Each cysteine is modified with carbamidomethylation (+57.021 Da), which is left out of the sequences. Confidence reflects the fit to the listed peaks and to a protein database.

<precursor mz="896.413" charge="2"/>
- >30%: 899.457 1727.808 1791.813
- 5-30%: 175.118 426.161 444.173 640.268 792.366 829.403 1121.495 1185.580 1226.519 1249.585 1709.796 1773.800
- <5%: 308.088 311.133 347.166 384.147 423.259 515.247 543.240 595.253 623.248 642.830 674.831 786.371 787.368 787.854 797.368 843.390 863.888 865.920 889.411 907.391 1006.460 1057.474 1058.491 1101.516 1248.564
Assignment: EAQDVKDVDQNLM[Oxidation]DR
P(correct): 99%
Mods: oxidation on M13; Elemental formula: C71H118N22O30S; Theoretical neutral mass: 1790.8105 Da; Backbone bonds with an ion: 7 of 14; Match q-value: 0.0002; Protein match: Laminin subunit gamma-1 (LAMC1, P11047); Position in protein: 1088-1102; Precursor neutral mass: 1790.811 Da; Residues whose order the peaks leave open: E1-D4, Q10-D14
Annotation: parent at 1791.81, y10 at 1249.59, y10-CH4SO at 1185.58, y6 at 792.37, y9 at 1121.50, b4-H2O at 426.16, y1 at 175.12, b4 at 444.17, b3-H2O at 311.13, y7-CH4SO at 843.39, y7 at 907.39, y11(2+) at 674.83, y13-NH3(2+) at 787.85, y13-H2O(2+) at 787.37, y8 at 1006.46, b5 at 543.24, a5 at 515.25, b7 at 786.37, y11-CH4SO(2+) at 642.83

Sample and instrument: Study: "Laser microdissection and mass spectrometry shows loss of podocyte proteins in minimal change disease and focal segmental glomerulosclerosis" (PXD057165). The sample originates from Homo sapiens. Conditions of this sample: material: kidney glomeruli (laser-microdissected, FFPE biopsy); clinical group: primary focal segmental glomerulosclerosis. The proteins underwent trypsin digestion. Instrument of acquisition: Q Exactive.